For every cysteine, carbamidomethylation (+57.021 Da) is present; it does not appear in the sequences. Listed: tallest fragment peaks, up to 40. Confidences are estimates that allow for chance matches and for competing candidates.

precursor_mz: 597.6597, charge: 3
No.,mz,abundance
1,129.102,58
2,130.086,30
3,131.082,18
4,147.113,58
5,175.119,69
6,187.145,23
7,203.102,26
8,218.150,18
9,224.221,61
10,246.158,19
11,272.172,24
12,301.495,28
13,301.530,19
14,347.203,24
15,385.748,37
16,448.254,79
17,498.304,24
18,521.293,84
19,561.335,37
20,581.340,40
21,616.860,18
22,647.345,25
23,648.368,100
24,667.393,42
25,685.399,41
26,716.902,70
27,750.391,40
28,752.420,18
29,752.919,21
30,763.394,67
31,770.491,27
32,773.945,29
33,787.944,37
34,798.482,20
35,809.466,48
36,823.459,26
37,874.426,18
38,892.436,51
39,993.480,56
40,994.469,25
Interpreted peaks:
- y1, 175.12
- TT internal, 203.10
- y2, 246.16
- y3, 347.20
- y4, 448.25
- y5, 561.34
- y6, 648.37
- b6-H2O, 667.39
- b6, 685.40
- y7, 763.39
- a7, 770.49
- b7, 798.48
- y8-H2O, 874.43
- y8, 892.44
- y9, 993.48
Interpretation: KRVEATITEDSLTTAR
How sure: very strong
Modifications: none | Formula: C74H131N23O28 | Calculated monoisotopic mass: 1789.9534 Da | Explained intensity: 43% | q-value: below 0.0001

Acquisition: Sample origin: Streptomyces peucetius subsp. caesius. The digesting enzyme was trypsin. Instrument: Q Exactive HF, HCD.